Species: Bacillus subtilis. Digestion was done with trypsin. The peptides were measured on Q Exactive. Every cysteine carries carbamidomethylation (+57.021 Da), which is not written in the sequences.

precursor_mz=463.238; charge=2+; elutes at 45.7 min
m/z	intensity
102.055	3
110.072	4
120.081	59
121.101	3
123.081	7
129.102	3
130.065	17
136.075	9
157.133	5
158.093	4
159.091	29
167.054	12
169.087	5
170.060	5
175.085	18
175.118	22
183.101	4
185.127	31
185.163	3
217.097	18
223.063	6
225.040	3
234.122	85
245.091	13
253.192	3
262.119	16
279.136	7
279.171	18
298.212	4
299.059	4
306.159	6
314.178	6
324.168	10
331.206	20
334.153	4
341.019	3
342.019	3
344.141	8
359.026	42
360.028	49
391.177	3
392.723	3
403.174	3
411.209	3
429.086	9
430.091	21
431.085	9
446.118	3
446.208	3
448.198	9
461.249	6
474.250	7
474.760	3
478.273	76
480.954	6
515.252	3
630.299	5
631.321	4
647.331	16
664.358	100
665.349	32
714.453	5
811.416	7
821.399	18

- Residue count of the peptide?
  The peptide has 7 residues.

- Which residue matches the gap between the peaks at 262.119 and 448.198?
  They sit 186.079 apart, and that matches tryptophan (W) (residue mass 186.079).

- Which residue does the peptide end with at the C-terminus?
  Arginine, R.

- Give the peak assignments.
  664.358 [y_5], 234.122 [a_2], 478.273 [y_4], 120.081 [F immonium], 159.091 [W immonium], 175.118 [y_1], 331.206 [y_3], 647.331 [y_5-NH3], 262.119 [b_2], 245.091 [b_2-NH3], 324.168 [y_5-NH3²⁺], 448.198 [b_3], 811.416 [y_6], 306.159 [FW-CO internal], 314.178 [y_3-NH3], 461.249 [y_4-NH3], 334.153 [FW internal], 158.093 [y_1-NH3], 391.177 [WFG internal]

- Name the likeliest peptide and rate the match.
  NFWFGVR
Posterior probability: 99%
Other contenders: none close

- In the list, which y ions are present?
  y1, y3, y4, y5 and y6.

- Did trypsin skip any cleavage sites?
  None present.

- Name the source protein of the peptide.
  Transketolase (tkt, P45694), residues 404 to 410.

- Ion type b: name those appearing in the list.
  b2 and b3.